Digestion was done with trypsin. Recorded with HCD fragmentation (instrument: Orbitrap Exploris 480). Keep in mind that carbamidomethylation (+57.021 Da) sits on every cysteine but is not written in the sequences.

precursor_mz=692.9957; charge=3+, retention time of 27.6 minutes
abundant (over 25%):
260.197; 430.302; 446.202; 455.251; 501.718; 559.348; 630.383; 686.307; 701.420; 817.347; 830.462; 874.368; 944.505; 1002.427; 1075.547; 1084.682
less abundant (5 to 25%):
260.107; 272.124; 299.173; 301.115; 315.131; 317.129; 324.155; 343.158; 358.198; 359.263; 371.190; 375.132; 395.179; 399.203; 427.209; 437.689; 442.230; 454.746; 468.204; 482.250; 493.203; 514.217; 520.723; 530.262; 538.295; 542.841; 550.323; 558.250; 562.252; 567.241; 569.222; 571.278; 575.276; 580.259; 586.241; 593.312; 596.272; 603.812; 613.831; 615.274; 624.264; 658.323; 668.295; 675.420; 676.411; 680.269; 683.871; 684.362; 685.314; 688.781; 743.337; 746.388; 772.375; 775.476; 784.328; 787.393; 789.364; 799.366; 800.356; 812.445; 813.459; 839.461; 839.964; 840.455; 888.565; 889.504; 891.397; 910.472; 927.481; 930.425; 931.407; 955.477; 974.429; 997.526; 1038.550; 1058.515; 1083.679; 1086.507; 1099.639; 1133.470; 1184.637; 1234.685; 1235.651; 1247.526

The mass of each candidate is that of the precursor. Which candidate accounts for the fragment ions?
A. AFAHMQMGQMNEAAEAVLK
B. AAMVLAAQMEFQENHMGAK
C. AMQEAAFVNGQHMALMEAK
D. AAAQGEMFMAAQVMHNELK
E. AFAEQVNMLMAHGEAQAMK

A; AFAHMQMGQMNEAAEAVLK. Matching the b and y ions to the spectrum gives 21 for A, 1 for B, 2 for C, 2 for D and 1 for E.

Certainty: very strong
Peak annotations: y2 260.197; y3 359.263; y4 430.302; y5 559.348; y6 630.383; y7 701.420; y8 830.462; y9 944.505; y10 1075.547; b4 427.209; b5 558.250; b6 686.307; b7 817.347; b8 874.368; b8(2+) 437.689; b9 1002.427; b9(2+) 501.718; b10 1133.470; b10(2+) 567.241; b11(2+) 624.264; b12(2+) 688.781; y8-18 812.445; y9-17 927.481; y10-17 1058.515; b6-18 668.295; b9-17(2+) 493.203; b12-17(2+) 680.269; a9 974.429; int(MQ) 260.107; int(EAA) 272.124; int(NEA) 315.131; int(QMG) 317.129; int(AAEA) 343.158; int(AEAV) 371.190; int(MNE) 375.132; int(AHMQ) 468.204